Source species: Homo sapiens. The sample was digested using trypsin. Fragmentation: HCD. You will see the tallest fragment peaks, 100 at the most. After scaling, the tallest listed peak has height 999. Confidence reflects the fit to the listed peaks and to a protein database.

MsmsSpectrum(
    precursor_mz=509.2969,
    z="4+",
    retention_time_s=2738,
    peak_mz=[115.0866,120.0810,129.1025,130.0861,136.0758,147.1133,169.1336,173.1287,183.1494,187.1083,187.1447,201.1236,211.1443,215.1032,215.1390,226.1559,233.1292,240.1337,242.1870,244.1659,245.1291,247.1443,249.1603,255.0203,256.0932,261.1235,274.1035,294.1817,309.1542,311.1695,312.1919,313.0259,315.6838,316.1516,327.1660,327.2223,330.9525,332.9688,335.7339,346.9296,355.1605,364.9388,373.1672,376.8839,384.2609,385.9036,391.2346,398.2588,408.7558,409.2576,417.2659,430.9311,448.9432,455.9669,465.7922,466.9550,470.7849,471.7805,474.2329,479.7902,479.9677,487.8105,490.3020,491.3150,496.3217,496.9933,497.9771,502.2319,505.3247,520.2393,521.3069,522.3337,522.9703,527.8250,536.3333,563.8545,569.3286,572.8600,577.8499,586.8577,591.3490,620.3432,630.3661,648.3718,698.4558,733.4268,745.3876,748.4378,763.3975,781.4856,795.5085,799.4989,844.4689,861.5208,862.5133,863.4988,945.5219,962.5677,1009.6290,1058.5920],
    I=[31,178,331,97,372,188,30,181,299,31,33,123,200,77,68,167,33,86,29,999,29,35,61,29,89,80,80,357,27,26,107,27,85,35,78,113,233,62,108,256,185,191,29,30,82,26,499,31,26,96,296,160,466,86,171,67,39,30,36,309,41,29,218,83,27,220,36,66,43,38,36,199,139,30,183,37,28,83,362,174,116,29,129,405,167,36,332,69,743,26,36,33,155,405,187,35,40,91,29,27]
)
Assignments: 147.1133 = y1 +K, 244.1659 = y2 +P, 391.2346 = y3 +F, 490.3020 = y4 +V, 591.3490 = y5 +T, 648.3718 = y6 +G, 763.3975 = y7 +D, 242.1870 = b2 +KL, 698.4558 = b6, 861.5208 = b7 +Y, 479.7902 = b8^2 +P, 536.3333 = b9^2 +L, 586.8577 = b10^2 +T, 129.1025 = y1-H2O, 130.0861 = y1-NH3, 226.1559 = y2-H2O, 630.3661 = y6-H2O, 315.6838 = y6-H2O^2, 745.3876 = y7-H2O, 1058.5920 = y10-H2O, 470.7849 = b8-H2O^2, 527.8250 = b9-NH3^2, 577.8499 = b10-H2O^2, 173.1287 = internal TV-CO, 183.1494 = internal PL-CO, 187.1083 = internal VD-CO, 187.1447 = internal TI-CO, 201.1236 = internal TV, 211.1443 = internal PL, 215.1032 = internal VD, 215.1390 = internal TI, 233.1292 = internal YP-CO, 245.1291 = internal FP, 247.1443 = internal VF, 256.0932 = internal DGT-H2O, 261.1235 = internal YP, 274.1035 = internal DGT, 294.1817 = internal PLT-H2O, 312.1919 = internal PLT, 316.1516 = internal TVD, 120.0810 = imm F, 136.0758 = imm Y
Peptide: KLKNTIYPLTVDGTVFPK
Reliability: 99%
Chemical formula: C96H156N22O26 | Error: +1.2 ppm | Matched intensity: 63% | Taxon: Homo sapiens | Order not shown by the fragments: K1-L2, K3-I6